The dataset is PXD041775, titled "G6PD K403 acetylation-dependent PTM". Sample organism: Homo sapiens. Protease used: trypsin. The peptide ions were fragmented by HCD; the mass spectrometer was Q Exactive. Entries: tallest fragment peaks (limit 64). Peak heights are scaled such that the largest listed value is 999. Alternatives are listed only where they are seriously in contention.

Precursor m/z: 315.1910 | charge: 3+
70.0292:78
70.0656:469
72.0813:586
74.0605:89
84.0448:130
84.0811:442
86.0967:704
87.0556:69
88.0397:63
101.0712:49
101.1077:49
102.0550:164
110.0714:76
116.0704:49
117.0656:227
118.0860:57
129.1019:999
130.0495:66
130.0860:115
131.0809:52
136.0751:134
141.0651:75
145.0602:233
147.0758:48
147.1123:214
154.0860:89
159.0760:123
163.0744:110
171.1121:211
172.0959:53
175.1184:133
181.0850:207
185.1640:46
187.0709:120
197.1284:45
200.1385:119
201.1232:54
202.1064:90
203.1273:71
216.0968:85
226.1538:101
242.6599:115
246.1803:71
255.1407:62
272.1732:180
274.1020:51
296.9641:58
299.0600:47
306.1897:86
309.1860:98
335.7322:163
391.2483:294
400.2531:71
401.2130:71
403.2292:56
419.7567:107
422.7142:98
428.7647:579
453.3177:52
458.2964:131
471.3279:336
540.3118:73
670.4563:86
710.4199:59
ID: SGEAKPKVK
Est. probability: 0.99
PTMs: none
Calculated monoisotopic mass: 942.5498 Da
Mass error: +1.4 ppm
Matched intensity: 57%
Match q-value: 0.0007
Protein match: Histone H1.2 (H1-2, P16403)
Protein positions: 113-121
Neutral mass: 942.551 Da
Order not fixed by the main ion series: A4-K5, P6-K7
Marked peaks: Imm-P at 70.0656, Imm-V at 72.0813, y1^2+ at 74.0605, Imm-E-H2O at 84.0448, Imm-K-NH3 at 84.0811, Imm-K at 101.1077, Imm-E at 102.0550, a2 at 117.0656, y1-H2O at 129.1019, y1-NH3 at 130.0860, b2 at 145.0602, y1 at 147.1123, y2 at 246.1803, b3 at 274.1020, p-H2O^3+ at 309.1860, y6^2+ at 335.7322, y7-H2O^2+ at 391.2483, y7^2+ at 400.2531, y8-H2O^2+ at 419.7567, y8^2+ at 428.7647, y4-H2O at 453.3177, y4 at 471.3279, y6 at 670.4563